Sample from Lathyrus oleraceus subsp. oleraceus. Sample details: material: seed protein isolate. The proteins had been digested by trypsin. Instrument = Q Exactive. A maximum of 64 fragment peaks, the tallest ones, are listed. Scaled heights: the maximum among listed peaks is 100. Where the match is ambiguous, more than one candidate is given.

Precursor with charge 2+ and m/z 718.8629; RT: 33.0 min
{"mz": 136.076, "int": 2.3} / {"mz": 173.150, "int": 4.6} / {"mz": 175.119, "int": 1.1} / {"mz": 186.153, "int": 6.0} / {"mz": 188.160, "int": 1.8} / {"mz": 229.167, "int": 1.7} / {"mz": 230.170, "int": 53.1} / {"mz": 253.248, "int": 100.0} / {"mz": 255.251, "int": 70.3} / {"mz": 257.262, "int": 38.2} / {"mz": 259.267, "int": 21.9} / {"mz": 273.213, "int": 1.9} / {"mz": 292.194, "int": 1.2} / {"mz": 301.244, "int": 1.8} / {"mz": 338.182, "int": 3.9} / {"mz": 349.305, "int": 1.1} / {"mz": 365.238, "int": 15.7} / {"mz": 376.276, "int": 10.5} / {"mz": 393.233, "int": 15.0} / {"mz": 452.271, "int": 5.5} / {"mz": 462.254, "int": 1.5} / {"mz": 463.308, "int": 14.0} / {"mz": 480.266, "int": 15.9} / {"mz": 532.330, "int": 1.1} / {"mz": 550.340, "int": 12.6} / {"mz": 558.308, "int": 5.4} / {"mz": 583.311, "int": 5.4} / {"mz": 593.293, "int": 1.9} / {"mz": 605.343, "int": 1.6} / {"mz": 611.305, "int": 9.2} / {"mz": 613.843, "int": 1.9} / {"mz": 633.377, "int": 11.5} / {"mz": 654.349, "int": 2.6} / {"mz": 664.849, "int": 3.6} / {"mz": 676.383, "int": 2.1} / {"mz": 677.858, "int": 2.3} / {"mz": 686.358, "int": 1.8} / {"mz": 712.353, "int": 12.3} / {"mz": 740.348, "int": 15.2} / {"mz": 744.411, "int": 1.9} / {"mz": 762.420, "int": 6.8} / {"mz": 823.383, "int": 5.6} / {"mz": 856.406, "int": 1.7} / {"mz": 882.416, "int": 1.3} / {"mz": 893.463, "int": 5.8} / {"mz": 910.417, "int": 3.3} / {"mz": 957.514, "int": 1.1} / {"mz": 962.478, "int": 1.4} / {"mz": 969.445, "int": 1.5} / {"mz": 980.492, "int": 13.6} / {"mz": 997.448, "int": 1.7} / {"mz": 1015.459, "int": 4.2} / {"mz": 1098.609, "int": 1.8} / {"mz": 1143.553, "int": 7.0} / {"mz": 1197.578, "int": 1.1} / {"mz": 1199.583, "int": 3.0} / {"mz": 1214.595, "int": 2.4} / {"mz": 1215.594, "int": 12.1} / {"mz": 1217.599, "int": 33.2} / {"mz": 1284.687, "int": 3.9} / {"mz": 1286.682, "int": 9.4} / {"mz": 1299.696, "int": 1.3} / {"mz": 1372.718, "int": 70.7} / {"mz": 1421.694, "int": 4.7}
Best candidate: [TMT6plex]-YSMEM[Oxidation]SSK[TMT6plex], probability 0.99
Modifications: a TMT 6/10/11-plex tag on the N-terminus, oxidation on M5 and a TMT 6/10/11-plex tag on K8
Molecular formula: C55[13C]8H103N11[15N]2O20S2
Theoretical neutral mass: 1435.7093 Da
Error: +1.4 ppm
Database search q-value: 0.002
Order taken from the database: none
Annotated peaks:
Y immonium	136.076
intact tag	230.170
a1	365.238
y1	376.276
b1	393.233
a2	452.271
b2-H2O	462.254
y2	463.308
b2	480.266
y3-H2O	532.330
y3	550.340
a3	583.311
b3-H2O	593.293
b3	611.305
y4-CH4SO	633.377
a4	712.353
b4	740.348
y5-CH4SO	762.420
b5-CH4SO	823.383
y6-CH4SO	893.463
b6-CH4SO	910.417
y7-CH4SO	980.492
b7-CH4SO	997.448